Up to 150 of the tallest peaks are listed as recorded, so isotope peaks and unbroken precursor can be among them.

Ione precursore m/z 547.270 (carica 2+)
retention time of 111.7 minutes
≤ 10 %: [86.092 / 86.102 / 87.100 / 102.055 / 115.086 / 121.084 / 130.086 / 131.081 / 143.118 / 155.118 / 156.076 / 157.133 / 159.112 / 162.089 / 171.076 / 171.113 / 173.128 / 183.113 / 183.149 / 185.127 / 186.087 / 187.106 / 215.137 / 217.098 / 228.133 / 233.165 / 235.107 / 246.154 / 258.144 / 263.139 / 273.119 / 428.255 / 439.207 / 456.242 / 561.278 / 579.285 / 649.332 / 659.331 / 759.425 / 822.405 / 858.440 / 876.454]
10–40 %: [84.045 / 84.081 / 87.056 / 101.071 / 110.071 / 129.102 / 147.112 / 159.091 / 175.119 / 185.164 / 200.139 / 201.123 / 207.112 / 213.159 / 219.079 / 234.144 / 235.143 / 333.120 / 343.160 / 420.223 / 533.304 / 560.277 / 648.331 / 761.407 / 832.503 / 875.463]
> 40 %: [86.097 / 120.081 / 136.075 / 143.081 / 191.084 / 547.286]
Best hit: SMNIDLWSK (confidence 99%)
Modified residues: none
Chemical formula: C48H76N12O15S
Monoisotopic mass: 1092.5274 Da
Share of listed intensity explained: 43%
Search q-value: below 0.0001
Precursor neutral mass: 1092.525 Da
Order taken from the database: S1-M2
Fragment ions: 84.081: imm K-NH3, 86.097: imm L/I, 87.056: imm N, 87.100: imm L/I 13C, 129.102: y1-H2O, 130.086: y1-NH3, 147.112: y1, 159.091: imm W, 191.084: a2, 219.079: b2, 234.144: y2, 333.120: b3, 343.160: int(NID), 420.223: y3, 456.242: int(NIDL), 533.304: y4, 648.331: y5, 649.332: y5 13C, 761.407: y6, 858.440: y7-NH3, 875.463: y7

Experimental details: Taxonomy: Mus musculus. Digestion protease: trypsin. Setup: Q Exactive, HCD.